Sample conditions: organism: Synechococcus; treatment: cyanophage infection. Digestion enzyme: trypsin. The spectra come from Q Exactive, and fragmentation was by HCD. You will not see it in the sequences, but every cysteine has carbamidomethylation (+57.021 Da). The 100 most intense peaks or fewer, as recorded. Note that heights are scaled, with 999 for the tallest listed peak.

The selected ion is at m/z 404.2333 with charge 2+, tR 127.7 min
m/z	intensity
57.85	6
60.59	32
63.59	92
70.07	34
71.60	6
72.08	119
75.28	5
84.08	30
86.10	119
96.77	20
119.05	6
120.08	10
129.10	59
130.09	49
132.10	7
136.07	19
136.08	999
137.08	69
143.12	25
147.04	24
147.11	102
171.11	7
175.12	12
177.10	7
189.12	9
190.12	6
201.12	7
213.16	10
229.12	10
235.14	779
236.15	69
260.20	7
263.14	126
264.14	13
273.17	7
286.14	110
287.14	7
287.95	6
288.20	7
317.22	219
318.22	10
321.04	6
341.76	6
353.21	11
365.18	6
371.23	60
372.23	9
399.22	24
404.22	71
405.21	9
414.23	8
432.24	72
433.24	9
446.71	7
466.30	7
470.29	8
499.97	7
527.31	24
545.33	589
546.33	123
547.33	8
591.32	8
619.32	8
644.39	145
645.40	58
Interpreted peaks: y1 (147.11), y2 (260.20), y3 (317.22), y4 (432.24), y5 (545.33), y5²⁺ (273.17), y6 (644.39), b2 (263.14), y1-H2O (129.10), y1-NH3 (130.09), y4-H2O (414.23), y5-H2O (527.31), a2 (235.14), GL-CO internal (143.12), GL internal (171.11), LD-CO internal (201.12), VL internal (213.16), LD internal (229.12), LDG internal (286.14), LDGL internal (399.22), imm V (72.08), imm K-NH3 (84.08), imm L/I (86.10), imm Y (136.08), imm Y isotope (137.08), a2 isotope (236.15), b2 isotope (264.14), LDG internal isotope (287.14), y3 isotope (318.22), y4 isotope (433.24), y5 isotope (546.33), y5 2nd isotope (547.33), y6 isotope (645.40)
First choice: YVLDGLK - 98%
PTMs: none
Calculated mass: 806.4538 Da
Precursor error: -2.2 ppm
Matched intensity: 88%
Backbone bonds with an ion: 6 of 6
Order taken from the database: none